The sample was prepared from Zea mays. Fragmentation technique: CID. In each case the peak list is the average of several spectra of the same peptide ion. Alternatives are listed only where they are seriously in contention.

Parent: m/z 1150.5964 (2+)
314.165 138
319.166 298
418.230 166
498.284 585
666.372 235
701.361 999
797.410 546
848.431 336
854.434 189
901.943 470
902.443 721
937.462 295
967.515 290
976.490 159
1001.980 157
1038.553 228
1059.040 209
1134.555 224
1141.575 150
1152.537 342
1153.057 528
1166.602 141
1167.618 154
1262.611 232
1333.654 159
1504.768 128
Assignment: AILEAPAMGLAGAGTQFPWVSGR, 0.99
Modifications: none; Elemental formula: C104H162N28O29S
Labelled peaks:
314.165 138 internal LEA
319.166 298 y3
418.230 166 y4
498.284 585 b5
666.372 235 b7
701.361 999 y6
797.410 546 b8
848.431 336 y7
854.434 189 b9
901.943 470 y18(2+)
902.443 721 y18(2+)+i
937.462 295 y19(2+)
967.515 290 b10
976.490 159 y8
1001.980 157 y20(2+)
1038.553 228 b11
1059.040 209 none
1134.555 224 y10
1141.575 150 p-18(2+)
1152.537 342 none
1153.057 528 none
1166.602 141 b13
1167.618 154 b13+i
1262.611 232 y12
1333.654 159 y13
1504.768 128 none